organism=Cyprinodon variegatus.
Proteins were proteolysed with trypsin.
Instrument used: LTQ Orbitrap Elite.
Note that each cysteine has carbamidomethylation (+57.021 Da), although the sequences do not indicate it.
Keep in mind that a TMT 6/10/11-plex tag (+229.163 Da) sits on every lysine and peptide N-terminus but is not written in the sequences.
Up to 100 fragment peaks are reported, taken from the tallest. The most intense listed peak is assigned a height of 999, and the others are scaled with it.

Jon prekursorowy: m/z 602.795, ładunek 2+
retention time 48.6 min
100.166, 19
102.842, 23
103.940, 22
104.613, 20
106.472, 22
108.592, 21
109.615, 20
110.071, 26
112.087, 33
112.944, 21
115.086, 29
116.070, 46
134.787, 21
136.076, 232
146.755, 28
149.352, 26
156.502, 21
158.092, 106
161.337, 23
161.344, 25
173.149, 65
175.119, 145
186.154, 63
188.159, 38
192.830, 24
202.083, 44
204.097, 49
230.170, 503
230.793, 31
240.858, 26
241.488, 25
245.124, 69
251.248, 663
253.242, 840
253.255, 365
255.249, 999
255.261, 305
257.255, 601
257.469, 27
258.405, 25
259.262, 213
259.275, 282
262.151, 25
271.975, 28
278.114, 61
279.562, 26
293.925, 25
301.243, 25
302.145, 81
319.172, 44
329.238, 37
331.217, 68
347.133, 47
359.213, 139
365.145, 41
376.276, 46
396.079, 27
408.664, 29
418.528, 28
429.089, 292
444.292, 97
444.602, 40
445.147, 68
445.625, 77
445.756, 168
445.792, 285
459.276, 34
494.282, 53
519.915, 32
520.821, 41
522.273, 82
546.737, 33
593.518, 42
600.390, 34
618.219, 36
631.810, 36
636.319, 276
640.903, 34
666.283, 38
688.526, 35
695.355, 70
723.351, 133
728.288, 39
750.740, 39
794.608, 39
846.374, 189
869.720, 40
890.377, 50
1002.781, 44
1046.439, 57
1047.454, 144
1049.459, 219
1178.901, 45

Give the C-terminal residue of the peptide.
Arginine, written R.

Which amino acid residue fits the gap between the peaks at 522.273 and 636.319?
The gap amounts to 114.046; the matching residue is asparagine (N) at residue mass 114.043.

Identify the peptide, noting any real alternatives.
EYNSYGSR
Match confidence: confident

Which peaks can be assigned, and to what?
112.087: imm R-NH3, 136.076: imm Y, 158.092: y1-NH3, 175.119: y1, 230.170: tag ion, 245.124: y2-NH3, 262.151: y2, 302.145: y3-NH3, 319.172: y3, 331.217: a1, 359.213: b1, 494.282: a2, 522.273: b2, 636.319: b3, 666.283: y6-NH3, 695.355: a4, 723.351: b4, 846.374: y7

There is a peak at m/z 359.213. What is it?
m/z: 359.213 | Ion: b1 | Description: the first residue (E), charge 1+